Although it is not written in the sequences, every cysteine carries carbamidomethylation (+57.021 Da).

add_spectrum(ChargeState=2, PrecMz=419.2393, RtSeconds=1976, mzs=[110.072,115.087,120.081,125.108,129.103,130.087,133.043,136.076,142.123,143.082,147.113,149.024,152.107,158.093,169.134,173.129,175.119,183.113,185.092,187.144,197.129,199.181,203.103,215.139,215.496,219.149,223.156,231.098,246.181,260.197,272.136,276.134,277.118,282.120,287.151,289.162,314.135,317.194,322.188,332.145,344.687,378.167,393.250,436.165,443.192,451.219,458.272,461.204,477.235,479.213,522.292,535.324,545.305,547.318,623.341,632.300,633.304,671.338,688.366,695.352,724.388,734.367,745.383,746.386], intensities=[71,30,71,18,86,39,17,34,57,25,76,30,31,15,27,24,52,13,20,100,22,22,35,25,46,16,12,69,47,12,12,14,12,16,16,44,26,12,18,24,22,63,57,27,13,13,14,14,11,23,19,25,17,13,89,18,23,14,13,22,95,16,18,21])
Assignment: LTTEFVK 99%
Chemical formula: C39H64N8O12; Error: -0.4 ppm; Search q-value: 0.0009; Precursor neutral mass: 836.464 Da; Order taken from the database: none
Assignments: [(187.144, "a2"), (724.388, "y6"), (623.341, "y5"), (129.103, "y1-18"), (147.113, "y1"), (120.081, "F immonium"), (378.167, "int. TEF"), (393.250, "y3"), (246.181, "y2"), (130.087, "y1-17"), (314.135, "int. TTE-18"), (215.139, "b2"), (332.145, "int. TTE"), (479.213, "int. TTEF"), (197.129, "b2-18"), (522.292, "y4"), (477.235, "int. TEFV")]

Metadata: Sample details: material: SDS-PAGE gel band of immunoprecipitate; treatment: immunoprecipitation with monoclonal antibody; extract: antibody pull-down, in-gel digest. Enzymatic digestion was performed using trypsin. Fragmentation was carried out by HCD.